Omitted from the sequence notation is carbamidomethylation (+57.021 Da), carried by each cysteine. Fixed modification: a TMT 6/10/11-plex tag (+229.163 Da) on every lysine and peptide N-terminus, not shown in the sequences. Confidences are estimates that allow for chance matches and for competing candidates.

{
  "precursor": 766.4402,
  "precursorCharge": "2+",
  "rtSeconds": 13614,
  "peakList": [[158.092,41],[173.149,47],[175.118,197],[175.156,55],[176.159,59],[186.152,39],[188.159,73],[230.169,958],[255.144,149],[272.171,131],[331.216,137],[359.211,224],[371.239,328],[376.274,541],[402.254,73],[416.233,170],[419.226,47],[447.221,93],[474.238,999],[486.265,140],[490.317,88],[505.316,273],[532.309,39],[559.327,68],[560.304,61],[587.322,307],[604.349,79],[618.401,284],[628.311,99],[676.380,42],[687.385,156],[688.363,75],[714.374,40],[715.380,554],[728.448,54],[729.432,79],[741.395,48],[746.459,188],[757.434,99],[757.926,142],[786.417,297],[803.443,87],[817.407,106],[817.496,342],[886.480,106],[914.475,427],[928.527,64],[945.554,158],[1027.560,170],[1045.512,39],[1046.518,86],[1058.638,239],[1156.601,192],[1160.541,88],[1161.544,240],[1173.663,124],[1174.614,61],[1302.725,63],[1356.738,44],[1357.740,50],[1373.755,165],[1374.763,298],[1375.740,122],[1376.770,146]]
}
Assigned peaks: b2 at 474.238; whole tag at 230.169; b4 at 715.380; y1 at 376.274; b6 at 914.475; y5 at 817.496; b3 at 587.322; b5 at 786.417; y3 at 618.401; y2 at 505.316; y7 at 1058.638; b1 at 359.211; b8 at 1156.601; y4 at 746.459; b7 at 1027.560; y6 at 945.554; a4 at 687.385; p-NH3^2 at 757.926; a1 at 331.216; y8 at 1173.663; a6 at 886.480; p-H2O^2 at 757.434; y4-NH3 at 729.432; a3 at 559.327; y6-NH3 at 928.527; y4-H2O at 728.448
Candidate sequences:
1) EDLQAQLEK, 0.99
Modifications: only the fixed ones
Elemental formula: C61[13C]8H116N14[15N]2O22
Theoretical neutral mass: 1530.8659 Da
Precursor mass error: -0.0 ppm
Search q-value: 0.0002
Residues the ladder does not order: none
Looks chimeric with: GCLQEIDDVPR/2 at m/z 765.89, with y1 at 175.118; y2 at 272.171; y3 at 371.239; b2 at 447.221; y4 at 486.265; b3 at 560.304; b4 at 688.363; y6 at 714.374; b5 at 817.407; b7 at 1045.512; b8 at 1160.541

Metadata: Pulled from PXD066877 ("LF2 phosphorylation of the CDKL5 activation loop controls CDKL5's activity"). The analysed material came from Chlamydomonas reinhardtii. The protease here was trypsin. Fragment ions were generated by HCD.